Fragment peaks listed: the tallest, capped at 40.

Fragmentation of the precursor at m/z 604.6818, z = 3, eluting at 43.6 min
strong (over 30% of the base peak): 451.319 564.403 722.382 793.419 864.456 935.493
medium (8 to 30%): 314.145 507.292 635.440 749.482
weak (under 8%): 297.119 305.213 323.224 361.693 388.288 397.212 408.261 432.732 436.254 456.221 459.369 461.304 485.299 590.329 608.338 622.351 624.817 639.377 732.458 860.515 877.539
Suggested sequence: (tmtpro)-MATNAAAQNAIK(tmtpro)
Match confidence: 0.99
Modifications: a TMTpro tag on the N-terminus and a TMTpro tag on K12; Molecular formula: C65[13C]14H136N18[15N]4O23S; Calculated monoisotopic mass: 1811.0220 Da; Error: +0.8 ppm; Intensity explained: 89%; Bonds covered: 11 of 11; Source protein: Talin-1 (TLN1, Q9Y490); Residues: 899-910; Taxon: Homo sapiens; Order not shown by the fragments: none
Fragment ions:
451.319 → y1
564.403 → y2
864.456 → b6
722.382 → b4
935.493 → b7
793.419 → b5
635.440 → y3
749.482 → y4
314.145 → internal AQN
507.292 → b2
608.338 → b3
436.254 → b1
305.213 → tag ion
732.458 → y4-17
860.515 → y5-17
877.539 → y5
590.329 → b3-18
408.261 → a1

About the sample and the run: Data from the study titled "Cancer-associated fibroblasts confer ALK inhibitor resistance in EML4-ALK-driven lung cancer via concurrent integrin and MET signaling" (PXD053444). Source organism: Homo sapiens. Urea lysis, reduction/alkylation, Lys-C digestion, TMTpro 16-plex labelling, pooling, high-pH reversed-phase fractionation into 24 concatenated fractions; nanoLC C18 120-min gradient, Q Exactive HF-X, top-20 DDA. Sample details: run type: fraction series; extract: whole proteome (no phospho-enrichment); tmt channels: vehicle (DMSO) or ALK inhibitor (AL1), monoculture or coculture with fibroblasts, 4 replicates each; fraction: 18.